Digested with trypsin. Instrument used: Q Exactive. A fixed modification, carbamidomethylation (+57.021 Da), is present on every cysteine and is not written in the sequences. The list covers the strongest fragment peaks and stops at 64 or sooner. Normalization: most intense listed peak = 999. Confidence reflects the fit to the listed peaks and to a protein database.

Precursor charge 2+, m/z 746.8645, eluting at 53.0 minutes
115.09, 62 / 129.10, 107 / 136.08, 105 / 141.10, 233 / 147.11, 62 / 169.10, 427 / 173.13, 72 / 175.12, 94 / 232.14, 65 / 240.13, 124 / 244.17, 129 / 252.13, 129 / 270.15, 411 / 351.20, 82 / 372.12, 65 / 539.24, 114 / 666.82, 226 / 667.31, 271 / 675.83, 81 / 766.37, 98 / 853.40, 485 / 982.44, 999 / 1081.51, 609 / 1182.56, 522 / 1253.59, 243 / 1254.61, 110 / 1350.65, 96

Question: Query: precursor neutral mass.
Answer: 1491.714 Da, the result of (m/z minus 1.00728) times 2.

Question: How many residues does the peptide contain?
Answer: It has 14 residues.

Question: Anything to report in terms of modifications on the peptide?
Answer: Modifications to report: none.

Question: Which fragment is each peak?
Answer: 115.09 [a2], 141.10 [int AP-CO], 169.10 [int AP], 175.12 [y1], 232.14 [y2], 240.13 [b3], 252.13 [int PAT-H2O], 270.15 [int PAT], 539.24 [y4], 666.82 [y12-H2O++], 675.83 [y12++], 766.37 [y6], 853.40 [y7], 982.44 [y8], 1081.51 [y9], 1182.56 [y10], 1253.59 [y11], 1350.65 [y12]

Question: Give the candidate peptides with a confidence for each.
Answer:
1. AAPATVESVQCFGR [confident]